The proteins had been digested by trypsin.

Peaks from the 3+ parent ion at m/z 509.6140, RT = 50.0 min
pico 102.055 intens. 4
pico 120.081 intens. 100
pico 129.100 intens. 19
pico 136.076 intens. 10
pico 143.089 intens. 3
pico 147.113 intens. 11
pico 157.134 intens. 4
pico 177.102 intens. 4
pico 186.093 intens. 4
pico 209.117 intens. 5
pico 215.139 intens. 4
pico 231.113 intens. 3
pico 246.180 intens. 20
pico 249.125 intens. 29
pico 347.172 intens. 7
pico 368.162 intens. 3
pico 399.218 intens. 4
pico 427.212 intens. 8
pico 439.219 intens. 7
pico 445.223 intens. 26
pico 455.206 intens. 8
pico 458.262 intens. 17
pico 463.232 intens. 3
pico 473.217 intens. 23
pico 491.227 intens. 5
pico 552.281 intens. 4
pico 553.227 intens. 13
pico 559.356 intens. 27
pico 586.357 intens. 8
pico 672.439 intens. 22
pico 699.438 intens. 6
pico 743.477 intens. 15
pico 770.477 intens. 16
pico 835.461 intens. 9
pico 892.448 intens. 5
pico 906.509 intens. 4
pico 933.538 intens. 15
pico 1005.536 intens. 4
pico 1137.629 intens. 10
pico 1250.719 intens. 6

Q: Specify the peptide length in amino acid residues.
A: 13 residues.

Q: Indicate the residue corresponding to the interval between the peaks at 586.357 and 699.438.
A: The residue mass of leucine or isoleucine (L/I) is 113.084, which matches the gap of 113.081.

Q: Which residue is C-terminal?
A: Lysine [K].

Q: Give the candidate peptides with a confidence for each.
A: FELGFYALKPDVK
Posterior probability: 99%

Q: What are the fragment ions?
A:
147.113,y1
246.180,y2
458.262,y4
586.357,y5
699.438,y6
770.477,y7
933.538,y8
1137.629,y10
1250.719,y11
249.125,a2
368.162,int GFY
102.055,immonium E
120.081,immonium F
136.076,immonium Y

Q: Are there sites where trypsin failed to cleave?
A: Missed cleavages: none.

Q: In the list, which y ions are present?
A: y1, y2, y4, y5, y6, y7, y8, y10 and y11.

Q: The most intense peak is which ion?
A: m/z 120.081 is assigned as immonium F, that is, the immonium ion of phenylalanine.